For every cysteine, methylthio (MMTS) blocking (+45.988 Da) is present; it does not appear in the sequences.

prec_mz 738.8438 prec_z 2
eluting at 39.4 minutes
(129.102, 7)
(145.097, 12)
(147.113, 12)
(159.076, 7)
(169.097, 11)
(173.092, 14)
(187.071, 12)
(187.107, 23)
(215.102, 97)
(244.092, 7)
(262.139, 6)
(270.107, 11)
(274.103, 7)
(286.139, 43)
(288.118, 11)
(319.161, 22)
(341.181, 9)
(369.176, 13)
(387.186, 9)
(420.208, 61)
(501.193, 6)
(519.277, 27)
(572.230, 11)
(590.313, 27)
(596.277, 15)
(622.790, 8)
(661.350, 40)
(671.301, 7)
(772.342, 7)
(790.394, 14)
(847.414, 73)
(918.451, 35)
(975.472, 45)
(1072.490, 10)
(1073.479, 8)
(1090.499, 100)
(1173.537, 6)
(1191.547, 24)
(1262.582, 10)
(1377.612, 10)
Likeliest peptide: VDATN(deam)GAGEAAVTGDK, 0.99
Molecular formula: C59H97N17O27; Monoisotopic mass: 1475.6740 Da; Mass error: -0.6 ppm; Bond coverage: 15 of 15; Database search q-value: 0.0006; Neutral mass: 1475.673 Da; Order taken from the database: none
Annotated peaks: y1 147.113, y2 262.139, y3 319.161, y4 420.208, y5 519.277, y6 590.313, y7 661.350, y8 790.394, y9 847.414, y10 918.451, y11 975.472, y12 1090.499, y13 1191.547, y13(2+) 596.277, y14 1262.582, y15 1377.612, b2 215.102, b3 286.139, b4 387.186, y1-18 129.102, y12-18 1072.490, y12-17 1073.479, y13-18 1173.537, y14-18(2+) 622.790, b4-18 369.176, a2 187.107, internal AT-28 145.097, internal TG 159.076, internal AT 173.092, internal DA 187.071, internal N(deam)GA 244.092, internal DAT-18 270.107, internal TN(deam)G 274.103, internal DAT 288.118

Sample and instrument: The sample under study is from Marchantia polymorpha. The protease used was trypsin. Spectra were acquired by HCD fragmentation; the instrument was Orbitrap Exploris 480.